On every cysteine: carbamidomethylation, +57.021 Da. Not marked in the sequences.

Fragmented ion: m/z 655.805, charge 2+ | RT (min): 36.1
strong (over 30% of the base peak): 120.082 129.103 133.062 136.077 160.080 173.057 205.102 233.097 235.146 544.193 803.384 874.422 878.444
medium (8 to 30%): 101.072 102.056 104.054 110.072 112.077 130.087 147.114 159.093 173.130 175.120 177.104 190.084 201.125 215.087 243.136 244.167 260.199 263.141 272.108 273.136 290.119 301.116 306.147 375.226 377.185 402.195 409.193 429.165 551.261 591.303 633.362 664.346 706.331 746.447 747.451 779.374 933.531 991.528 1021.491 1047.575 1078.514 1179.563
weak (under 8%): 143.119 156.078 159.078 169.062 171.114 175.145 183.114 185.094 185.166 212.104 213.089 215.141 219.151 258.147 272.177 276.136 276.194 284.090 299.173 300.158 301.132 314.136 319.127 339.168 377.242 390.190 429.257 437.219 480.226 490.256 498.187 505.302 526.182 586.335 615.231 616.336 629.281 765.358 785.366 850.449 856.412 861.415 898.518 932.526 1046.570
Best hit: MTGFAPDTDDLK [secure]
Modified residues: none | Elemental formula: C56H87N13O21S | Calculated monoisotopic mass: 1309.5860 Da | Cleavages seen: 11 of 11 | Source protein: Complement C3 (C3, P01024) | Species: Homo sapiens | Observed mass: 1309.595 Da | Specificity: one end was not made by the enzyme | Order taken from the database: none
Peak identities:
y1: 147.114
y2: 260.199
y3: 375.226
y4: 490.256
y5: 591.303
y6: 706.331
y7: 803.384
y7(2+): 402.195
y8: 874.422
y9: 1021.491
y10: 1078.514
y11: 1179.563
b2: 233.097
b3: 290.119
y1-18: 129.103
y1-17: 130.087
y7-18: 785.366
y8-18: 856.412
b2-18: 215.087
b3-18: 272.108
a2: 205.102
int(GFA): 276.136
int(TGF): 306.147
int(PDT): 314.136
int(TGFA): 377.185
int(PDTD): 429.165
int(PDTDD): 544.193
immonium M: 104.054
immonium F: 120.082

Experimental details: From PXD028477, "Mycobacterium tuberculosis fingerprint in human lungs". The study's record names Homo sapiens and Mycobacterium tuberculosis H37Rv. Proof-of-concept study testing whether pulmonary tuberculosis can be diagnosed from exhaled breath condensate (EBC) by detecting Mycobacterium tuberculosis lipids, lipoarabinomannan and proteins. Label-free proteomics compared individual EBCs from smear-positive adult TB patients and culture- or smear-positive children with healthy adults, healthy children and adults with bacterial pneumonia, and followed some children during anti-TB treatment. Experimental condition: material: exhaled breath condensate; extract: total protein, trypsin digest. Proteins were proteolysed with trypsin. The data come from Q Exactive HF-X.